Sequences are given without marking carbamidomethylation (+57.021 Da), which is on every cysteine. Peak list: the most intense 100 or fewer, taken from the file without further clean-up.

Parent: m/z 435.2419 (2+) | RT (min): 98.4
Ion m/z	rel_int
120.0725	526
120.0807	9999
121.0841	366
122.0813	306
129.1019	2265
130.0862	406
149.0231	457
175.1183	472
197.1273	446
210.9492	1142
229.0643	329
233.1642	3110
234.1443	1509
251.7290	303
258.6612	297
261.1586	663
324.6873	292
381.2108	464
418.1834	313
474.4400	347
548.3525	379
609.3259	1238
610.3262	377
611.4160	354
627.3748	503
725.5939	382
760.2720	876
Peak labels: 234.1443 y2 +SK, 381.2108 y3 +F, 609.3259 y5 +DL, 261.1586 b2 +FL, 129.1019 y1-H2O, 130.0862 y1-NH3, 233.1642 a2, 120.0807 immonium F, 121.0841 immonium F 13C, 610.3262 y5 13C
Proposed peptide: FLDLFSK
Chance of being right: 0.85
Modified residues: none
Molecular formula: C43H64N8O11
Explained intensity: 73%
Bonds covered: 3 of 6
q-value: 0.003
Measured neutral mass: 868.469 Da
Order taken from the database: F1-L2, D3-L4, S6-K7

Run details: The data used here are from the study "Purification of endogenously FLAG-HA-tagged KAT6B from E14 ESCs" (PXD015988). In terms of species, the sample is from Mus musculus. Sample conditions: strain: E14 embryonic stem cells; material: nuclear extract; genotype: endogenous N-terminal FLAG-HA-tagged Kat6b; treatment: FLAG affinity purification, bait KAT6B; extract: anti-FLAG pull-down eluate, in-gel trypsin digest. Enzymatic digestion was performed using trypsin. Instrument: Orbitrap Fusion Lumos (fragmentation by HCD).